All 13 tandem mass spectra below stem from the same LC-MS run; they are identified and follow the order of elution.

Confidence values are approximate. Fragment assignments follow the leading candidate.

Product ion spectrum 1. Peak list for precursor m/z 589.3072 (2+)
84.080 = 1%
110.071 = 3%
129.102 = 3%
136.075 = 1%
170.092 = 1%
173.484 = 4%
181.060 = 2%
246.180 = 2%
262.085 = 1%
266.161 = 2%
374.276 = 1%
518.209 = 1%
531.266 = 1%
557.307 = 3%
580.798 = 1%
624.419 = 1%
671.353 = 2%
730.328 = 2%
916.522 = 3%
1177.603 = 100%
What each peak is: 84.080 is imm K-NH3, 110.071 is imm H, 136.075 is imm Y, 246.180 is y2, 262.085 is b2, 374.276 is y3, 557.307 is precursor-CH4SO^2, 624.419 is y5, 916.522 is y7, 1177.603 is precursor
Top candidate: NM[+15.9949]YELHKKV
Estimated confidence: probable
Formula: C52H84N14O15S | Measured neutral mass: 1176.600 Da

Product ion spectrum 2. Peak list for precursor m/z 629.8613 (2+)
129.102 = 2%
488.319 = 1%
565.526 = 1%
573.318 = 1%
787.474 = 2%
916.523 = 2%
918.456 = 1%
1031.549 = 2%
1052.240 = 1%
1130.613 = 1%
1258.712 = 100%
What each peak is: 488.319 is y4, 787.474 is y7, 916.523 is y8, 1031.549 is y9, 1130.613 is y10, 1258.712 is precursor
Top candidate: KVDENGKISRL
Estimated confidence: probable
Formula: C53H95N17O18 | Measured neutral mass: 1257.708 Da

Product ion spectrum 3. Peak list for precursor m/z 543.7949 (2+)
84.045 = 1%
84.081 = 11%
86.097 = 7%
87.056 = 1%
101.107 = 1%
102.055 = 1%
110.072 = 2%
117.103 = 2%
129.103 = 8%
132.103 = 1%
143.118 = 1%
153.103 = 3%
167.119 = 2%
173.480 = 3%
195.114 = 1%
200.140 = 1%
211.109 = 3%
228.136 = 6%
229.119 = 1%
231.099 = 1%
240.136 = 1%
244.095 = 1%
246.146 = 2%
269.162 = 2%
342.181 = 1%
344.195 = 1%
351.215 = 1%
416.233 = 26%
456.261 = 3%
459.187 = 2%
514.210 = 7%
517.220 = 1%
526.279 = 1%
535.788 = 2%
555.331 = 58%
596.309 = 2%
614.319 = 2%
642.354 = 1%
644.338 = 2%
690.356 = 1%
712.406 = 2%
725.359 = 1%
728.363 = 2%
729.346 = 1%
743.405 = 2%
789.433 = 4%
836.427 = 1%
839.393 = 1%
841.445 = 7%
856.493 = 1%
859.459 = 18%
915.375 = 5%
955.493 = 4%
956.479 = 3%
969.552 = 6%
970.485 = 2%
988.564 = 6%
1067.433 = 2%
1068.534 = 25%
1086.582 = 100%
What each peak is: 84.045 is imm E-H2O, 84.081 is imm K-NH3, 86.097 is imm L/I, 87.056 is imm N, 101.107 is imm K, 102.055 is imm E, 132.103 is y1, 200.140 is a2, 211.109 is b2-NH3, 228.136 is b2, 229.119 is y2-NH3, 246.146 is y2, 342.181 is b3, 712.406 is b6, 841.445 is b7, 859.459 is y7, 955.493 is b8, 970.485 is y8-NH3, 1086.582 is precursor
Top candidate: VQNEKIENL
Estimated confidence: probable
Formula: C46H79N13O17 | Measured neutral mass: 1085.575 Da

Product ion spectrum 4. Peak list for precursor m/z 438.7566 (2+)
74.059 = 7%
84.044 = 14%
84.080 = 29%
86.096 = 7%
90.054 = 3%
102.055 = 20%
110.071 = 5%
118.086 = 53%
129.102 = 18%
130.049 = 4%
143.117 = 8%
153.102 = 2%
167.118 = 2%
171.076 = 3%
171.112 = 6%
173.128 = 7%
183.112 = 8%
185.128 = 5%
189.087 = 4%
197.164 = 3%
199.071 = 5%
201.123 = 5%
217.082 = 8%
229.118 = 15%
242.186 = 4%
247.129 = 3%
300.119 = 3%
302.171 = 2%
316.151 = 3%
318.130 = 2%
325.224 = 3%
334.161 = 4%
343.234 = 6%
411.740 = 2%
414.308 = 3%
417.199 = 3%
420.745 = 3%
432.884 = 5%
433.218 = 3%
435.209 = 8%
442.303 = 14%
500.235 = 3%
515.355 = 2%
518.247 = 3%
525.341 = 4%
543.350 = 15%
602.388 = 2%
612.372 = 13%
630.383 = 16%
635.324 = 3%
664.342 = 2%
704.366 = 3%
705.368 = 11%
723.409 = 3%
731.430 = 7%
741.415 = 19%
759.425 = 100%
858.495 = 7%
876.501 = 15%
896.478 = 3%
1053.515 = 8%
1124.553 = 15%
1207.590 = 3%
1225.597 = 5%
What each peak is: 74.059 is imm T, 84.044 is imm E-H2O, 84.080 is imm K-NH3, 86.096 is imm L/I, 102.055 is imm E, 118.086 is y1, 171.076 is int TS-H2O, 173.128 is int TV-CO, 183.112 is int TV-H2O, 189.087 is int TS, 199.071 is int SE-H2O, 201.123 is int TV, 217.082 is int SE, 229.118 is y2-H2O, 242.186 is b2, 247.129 is y2, 300.119 is int TSE-H2O, 302.171 is int TVT, 316.151 is y3-H2O, 318.130 is int TSE, 325.224 is b3-H2O, 334.161 is y3, 343.234 is b3, 414.308 is a4, 417.199 is y4-H2O, 435.209 is y4, 442.303 is b4, 515.355 is a5, 525.341 is b5-H2O, 543.350 is b5, 602.388 is a6, 612.372 is b6-H2O, 630.383 is b6, 635.324 is y6, 731.430 is a7, 741.415 is b7-H2O, 759.425 is b7, 876.501 is precursor
Top candidate: KITVTSEV
Estimated confidence: confident
Formula: C38H69N9O14 | Measured neutral mass: 875.499 Da

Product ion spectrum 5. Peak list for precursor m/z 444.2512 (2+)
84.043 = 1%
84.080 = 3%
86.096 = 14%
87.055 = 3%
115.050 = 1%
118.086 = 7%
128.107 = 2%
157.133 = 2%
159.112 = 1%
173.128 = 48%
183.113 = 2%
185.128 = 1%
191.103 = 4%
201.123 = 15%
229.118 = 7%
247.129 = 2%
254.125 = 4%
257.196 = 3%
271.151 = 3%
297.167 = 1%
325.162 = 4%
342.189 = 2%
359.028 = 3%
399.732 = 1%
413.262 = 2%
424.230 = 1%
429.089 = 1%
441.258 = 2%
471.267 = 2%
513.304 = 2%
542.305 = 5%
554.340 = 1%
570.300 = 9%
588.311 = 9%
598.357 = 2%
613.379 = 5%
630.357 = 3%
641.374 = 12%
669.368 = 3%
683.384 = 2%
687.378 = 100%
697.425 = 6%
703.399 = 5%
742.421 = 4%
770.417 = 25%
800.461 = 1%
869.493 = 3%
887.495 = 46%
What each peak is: 84.043 is imm E-H2O, 86.096 is imm L/I, 87.055 is int GG-CO, 115.050 is int GG, 118.086 is y1, 173.128 is a2, 183.113 is b2-H2O, 201.123 is b2, 229.118 is y2-H2O, 247.129 is y2, 271.151 is int GGR, 342.189 is int GGRA, 471.267 is b5, 542.305 is b6, 613.379 is a7, 630.357 is y6, 641.374 is b7, 669.368 is y7-H2O, 687.378 is y7, 742.421 is a8, 770.417 is b8, 800.461 is y8, 887.495 is precursor
Top candidate: SLGGRAVEV
Estimated confidence: confident
Formula: C37H66N12O13 | Measured neutral mass: 886.488 Da

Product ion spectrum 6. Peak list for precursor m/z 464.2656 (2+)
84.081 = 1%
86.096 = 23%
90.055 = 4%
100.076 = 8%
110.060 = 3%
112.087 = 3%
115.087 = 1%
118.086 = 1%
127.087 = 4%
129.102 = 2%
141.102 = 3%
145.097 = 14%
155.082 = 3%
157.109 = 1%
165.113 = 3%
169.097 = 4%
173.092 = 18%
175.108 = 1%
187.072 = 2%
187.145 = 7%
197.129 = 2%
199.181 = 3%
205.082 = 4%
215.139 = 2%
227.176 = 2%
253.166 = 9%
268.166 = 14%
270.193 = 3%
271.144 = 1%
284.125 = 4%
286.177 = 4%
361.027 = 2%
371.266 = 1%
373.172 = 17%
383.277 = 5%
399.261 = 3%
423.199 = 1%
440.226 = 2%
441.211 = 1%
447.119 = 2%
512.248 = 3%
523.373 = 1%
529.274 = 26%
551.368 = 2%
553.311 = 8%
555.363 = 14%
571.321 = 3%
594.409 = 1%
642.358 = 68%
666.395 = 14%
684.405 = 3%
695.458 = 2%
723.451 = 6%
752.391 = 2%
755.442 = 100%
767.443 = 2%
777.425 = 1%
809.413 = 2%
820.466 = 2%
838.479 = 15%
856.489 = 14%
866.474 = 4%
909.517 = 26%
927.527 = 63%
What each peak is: 86.096 is imm L/I, 90.055 is y1, 112.087 is imm R-NH3, 141.102 is int PA-CO, 145.097 is a2, 155.082 is b2-H2O, 169.097 is int PA, 173.092 is b2, 187.072 is y2-H2O, 187.145 is int TL-CO, 197.129 is int TL-H2O, 199.181 is int LL-CO, 205.082 is y2, 215.139 is int TL, 227.176 is int LL, 268.166 is b3-H2O, 270.193 is int LR, 284.125 is int PAD, 286.177 is b3, 371.266 is a4, 373.172 is y4, 383.277 is int LLR, 399.261 is b4, 440.226 is int RPAD, 512.248 is y5-NH3, 529.274 is y5, 555.363 is b5, 642.358 is y6, 695.458 is a7, 723.451 is b7, 755.442 is y7, 820.466 is b8-H2O, 838.479 is b8, 856.489 is y8, 927.527 is precursor
Top candidate: ATLLRPADA
Estimated confidence: confident
Formula: C40H70N12O13 | Measured neutral mass: 926.517 Da

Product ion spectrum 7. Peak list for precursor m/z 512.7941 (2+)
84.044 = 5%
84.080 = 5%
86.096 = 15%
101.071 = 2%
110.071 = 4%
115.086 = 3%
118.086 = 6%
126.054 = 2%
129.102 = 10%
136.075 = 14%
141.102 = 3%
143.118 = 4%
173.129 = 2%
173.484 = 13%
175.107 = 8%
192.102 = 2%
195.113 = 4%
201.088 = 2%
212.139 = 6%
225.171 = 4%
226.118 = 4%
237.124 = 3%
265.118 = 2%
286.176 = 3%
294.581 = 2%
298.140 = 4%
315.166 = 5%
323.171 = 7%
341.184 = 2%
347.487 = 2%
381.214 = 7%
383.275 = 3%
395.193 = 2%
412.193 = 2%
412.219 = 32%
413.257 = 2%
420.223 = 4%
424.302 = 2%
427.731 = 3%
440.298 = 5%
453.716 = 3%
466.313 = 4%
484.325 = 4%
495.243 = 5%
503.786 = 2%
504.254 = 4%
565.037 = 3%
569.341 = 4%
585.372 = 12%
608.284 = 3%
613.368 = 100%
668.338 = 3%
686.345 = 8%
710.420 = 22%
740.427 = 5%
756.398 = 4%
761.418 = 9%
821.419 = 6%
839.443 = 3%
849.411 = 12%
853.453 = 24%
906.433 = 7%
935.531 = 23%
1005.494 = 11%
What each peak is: 84.044 is imm E-H2O, 86.096 is imm L/I, 101.071 is imm Q, 195.113 is int PP, 201.088 is y2-NH3, 226.118 is int PQ, 298.140 is y3-NH3, 315.166 is y3, 323.171 is int PPQ, 383.275 is b3, 395.193 is y4-NH3, 412.219 is y4, 466.313 is b4-H2O, 484.325 is b4, 503.786 is precursor-H2O^2, 585.372 is a5, 613.368 is b5, 710.420 is b6, 935.531 is b8
Top candidate: RLITEPPQA
Estimated confidence: confident
Formula: C45H77N13O14 | Measured neutral mass: 1023.574 Da

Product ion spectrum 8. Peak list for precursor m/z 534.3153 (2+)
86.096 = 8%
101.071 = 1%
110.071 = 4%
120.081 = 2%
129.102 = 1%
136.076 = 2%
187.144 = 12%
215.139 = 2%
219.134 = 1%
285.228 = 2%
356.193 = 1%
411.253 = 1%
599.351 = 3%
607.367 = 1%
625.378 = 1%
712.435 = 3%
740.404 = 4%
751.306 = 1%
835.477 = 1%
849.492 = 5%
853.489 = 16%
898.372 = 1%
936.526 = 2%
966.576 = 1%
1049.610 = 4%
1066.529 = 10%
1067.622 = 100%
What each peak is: 86.096 is imm L/I, 110.071 is imm H, 187.144 is a2, 215.139 is b2, 219.134 is y2, 356.193 is y3, 599.351 is b5, 607.367 is y5-H2O, 625.378 is y5, 712.435 is b6, 740.404 is y6, 835.477 is y7-H2O, 849.492 is b7, 853.489 is y7, 936.526 is b8, 966.576 is y8, 1067.622 is precursor
Top candidate: TILDRIHSL
Estimated confidence: confident
Formula: C47H82N14O14 | Measured neutral mass: 1066.616 Da

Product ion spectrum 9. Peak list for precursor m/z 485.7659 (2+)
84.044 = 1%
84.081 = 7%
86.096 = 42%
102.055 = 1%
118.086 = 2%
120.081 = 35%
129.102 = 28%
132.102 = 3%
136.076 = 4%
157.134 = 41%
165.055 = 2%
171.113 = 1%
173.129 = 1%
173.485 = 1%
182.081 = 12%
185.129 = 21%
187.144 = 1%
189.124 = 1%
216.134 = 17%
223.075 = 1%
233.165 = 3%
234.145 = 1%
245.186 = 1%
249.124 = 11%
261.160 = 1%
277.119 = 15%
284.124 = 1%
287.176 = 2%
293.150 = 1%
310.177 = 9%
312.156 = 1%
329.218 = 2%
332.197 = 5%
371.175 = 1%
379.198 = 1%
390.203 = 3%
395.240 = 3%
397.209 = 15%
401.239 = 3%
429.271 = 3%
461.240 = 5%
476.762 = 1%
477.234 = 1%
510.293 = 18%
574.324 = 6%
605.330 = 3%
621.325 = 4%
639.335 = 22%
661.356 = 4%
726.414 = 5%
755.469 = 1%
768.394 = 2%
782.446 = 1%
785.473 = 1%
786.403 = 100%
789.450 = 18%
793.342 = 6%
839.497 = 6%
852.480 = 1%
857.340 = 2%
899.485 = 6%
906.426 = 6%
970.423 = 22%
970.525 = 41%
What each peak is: 84.044 is imm E-H2O, 84.081 is imm K-NH3, 86.096 is imm L/I, 102.055 is imm E, 120.081 is imm F, 136.076 is imm Y, 157.134 is a2, 182.081 is y1, 185.129 is b2, 216.134 is int SK, 233.165 is int LF-CO, 249.124 is int FE-CO, 261.160 is int LF, 277.119 is int FE, 293.150 is y2-NH3, 310.177 is y2, 329.218 is int ISK, 332.197 is b3, 379.198 is y3-H2O, 390.203 is int LFE, 397.209 is y3, 461.240 is b4, 476.762 is precursor-H2O^2, 477.234 is int FEIS, 510.293 is y4, 574.324 is b5, 621.325 is y5-H2O, 639.335 is y5, 661.356 is b6, 768.394 is y6-H2O, 786.403 is y6, 789.450 is b7, 899.485 is y7, 970.525 is precursor
Top candidate: ALFEISKY
Estimated confidence: confident
Formula: C47H71N9O13 | Measured neutral mass: 969.517 Da

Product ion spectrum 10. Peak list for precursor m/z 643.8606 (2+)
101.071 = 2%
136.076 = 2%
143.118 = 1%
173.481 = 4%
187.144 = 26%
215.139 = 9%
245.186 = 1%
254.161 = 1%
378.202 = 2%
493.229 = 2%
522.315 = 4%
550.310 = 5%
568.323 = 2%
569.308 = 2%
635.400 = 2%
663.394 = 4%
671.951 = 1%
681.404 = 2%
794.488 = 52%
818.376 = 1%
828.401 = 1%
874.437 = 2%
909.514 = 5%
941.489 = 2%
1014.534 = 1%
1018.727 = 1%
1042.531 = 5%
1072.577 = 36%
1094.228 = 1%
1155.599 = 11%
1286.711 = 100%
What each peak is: 136.076 is imm Y, 187.144 is a2, 215.139 is b2, 245.186 is y2, 254.161 is int PR, 378.202 is b3, 493.229 is b4, 550.310 is int PRAGPA, 569.308 is b11-H2O^2, 794.488 is y8, 874.437 is b8, 909.514 is y9, 1014.534 is a10, 1042.531 is b10, 1072.577 is y10, 1286.711 is precursor
Top candidate: TIYDPRAGPALL
Estimated confidence: confident
Formula: C59H95N15O17 | Measured neutral mass: 1285.707 Da

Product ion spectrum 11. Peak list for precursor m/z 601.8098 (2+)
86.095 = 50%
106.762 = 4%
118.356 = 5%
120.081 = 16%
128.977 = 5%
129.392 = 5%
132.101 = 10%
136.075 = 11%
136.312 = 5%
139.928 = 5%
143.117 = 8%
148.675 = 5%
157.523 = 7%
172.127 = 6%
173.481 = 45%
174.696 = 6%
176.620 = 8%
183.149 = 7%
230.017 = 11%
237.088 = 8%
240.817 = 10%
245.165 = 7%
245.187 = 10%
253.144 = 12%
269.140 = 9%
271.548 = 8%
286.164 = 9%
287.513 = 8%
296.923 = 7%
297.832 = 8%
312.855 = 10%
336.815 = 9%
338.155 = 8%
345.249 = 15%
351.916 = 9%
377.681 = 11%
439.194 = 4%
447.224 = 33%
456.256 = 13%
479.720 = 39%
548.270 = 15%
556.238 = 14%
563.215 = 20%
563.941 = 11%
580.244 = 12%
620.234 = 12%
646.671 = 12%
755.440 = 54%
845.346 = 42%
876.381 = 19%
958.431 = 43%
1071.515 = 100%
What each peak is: 86.095 is imm L/I, 132.101 is y1, 245.187 is y2, 556.238 is b6-CH4SO, 563.215 is b5, 620.234 is b6, 845.346 is b8, 958.431 is b9, 1071.515 is b10
Top candidate: TM[+15.9949]QGEGPQLLL
Estimated confidence: confident
Formula: C51H87N13O18S | Measured neutral mass: 1201.605 Da

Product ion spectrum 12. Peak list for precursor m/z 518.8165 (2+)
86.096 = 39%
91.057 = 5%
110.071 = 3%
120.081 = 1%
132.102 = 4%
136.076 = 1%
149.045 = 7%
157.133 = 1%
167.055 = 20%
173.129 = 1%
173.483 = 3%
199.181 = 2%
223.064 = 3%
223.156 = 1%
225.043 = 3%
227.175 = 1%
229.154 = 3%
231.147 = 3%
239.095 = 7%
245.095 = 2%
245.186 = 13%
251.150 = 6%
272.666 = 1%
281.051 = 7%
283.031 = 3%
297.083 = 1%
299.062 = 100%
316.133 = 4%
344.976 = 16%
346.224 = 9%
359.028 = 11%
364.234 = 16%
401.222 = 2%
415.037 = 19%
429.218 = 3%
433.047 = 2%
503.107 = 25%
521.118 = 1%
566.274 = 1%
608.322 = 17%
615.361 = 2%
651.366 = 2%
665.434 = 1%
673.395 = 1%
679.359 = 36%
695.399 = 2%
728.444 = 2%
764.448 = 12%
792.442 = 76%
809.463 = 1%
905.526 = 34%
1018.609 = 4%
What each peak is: 86.096 is imm L/I, 110.071 is imm H, 132.102 is y1, 223.156 is a2, 227.175 is y2-H2O, 231.147 is b4^2, 245.095 is int PM[+15.9949], 245.186 is y2, 251.150 is b2, 316.133 is int PM[+15.9949]A, 346.224 is b3-H2O, 364.234 is b3, 429.218 is int IPM[+15.9949]A, 608.322 is b5, 615.361 is b6-CH4SO, 651.366 is a6, 673.395 is y6, 679.359 is b6, 728.444 is b7-CH4SO, 764.448 is a7, 792.442 is b7, 905.526 is b8
Top candidate: HLIPM[+15.9949]AILL
Estimated confidence: confident
Formula: C49H85N11O11S | Measured neutral mass: 1035.618 Da

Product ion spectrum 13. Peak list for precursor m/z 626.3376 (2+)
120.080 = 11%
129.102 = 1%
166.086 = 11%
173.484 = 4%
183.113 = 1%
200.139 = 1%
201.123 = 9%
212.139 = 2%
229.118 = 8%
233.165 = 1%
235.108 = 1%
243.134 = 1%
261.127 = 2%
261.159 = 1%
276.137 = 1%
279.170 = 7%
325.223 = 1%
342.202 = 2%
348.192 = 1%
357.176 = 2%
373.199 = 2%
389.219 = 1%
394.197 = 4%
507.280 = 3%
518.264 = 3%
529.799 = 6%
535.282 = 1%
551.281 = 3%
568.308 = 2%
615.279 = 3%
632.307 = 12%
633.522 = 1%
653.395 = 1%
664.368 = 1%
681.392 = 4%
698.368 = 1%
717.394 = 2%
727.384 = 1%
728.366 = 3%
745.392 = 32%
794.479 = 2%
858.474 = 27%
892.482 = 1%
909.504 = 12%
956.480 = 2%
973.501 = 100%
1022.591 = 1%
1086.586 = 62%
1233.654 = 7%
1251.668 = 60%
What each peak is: 120.080 is imm F, 166.086 is y1, 201.123 is int ID-CO, 212.139 is b2-CH4SO, 229.118 is int ID, 243.134 is int LE, 261.127 is int M[+15.9949]L, 261.159 is y2-H2O, 276.137 is b2, 279.170 is y2, 325.223 is b3-CH4SO, 342.202 is int IID, 357.176 is int LEN, 373.199 is b6^2, 389.219 is b3, 394.197 is y3, 507.280 is y4, 518.264 is b4, 535.282 is b9-NH3^2, 568.308 is b5-CH4SO, 615.279 is b5-NH3, 632.307 is b5, 681.392 is b6-CH4SO, 717.394 is a6, 727.384 is b6-H2O, 728.366 is b6-NH3, 745.392 is b6, 794.479 is b7-CH4SO, 858.474 is b7, 909.504 is b8-CH4SO, 956.480 is b8-NH3, 973.501 is b8, 1022.591 is b9-CH4SO, 1086.586 is b9, 1251.668 is precursor
Top candidate: KM[+15.9949]LENIIDLF
Estimated confidence: confident
Formula: C57H94N12O17S | Measured neutral mass: 1250.661 Da

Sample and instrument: The sample was obtained from Homo sapiens. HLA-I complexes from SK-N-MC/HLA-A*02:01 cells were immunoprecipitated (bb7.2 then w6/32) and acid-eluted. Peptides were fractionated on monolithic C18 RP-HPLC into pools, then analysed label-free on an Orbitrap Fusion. The peptides went into the measurement without being digested by a protease. Spectra were acquired on Orbitrap Fusion.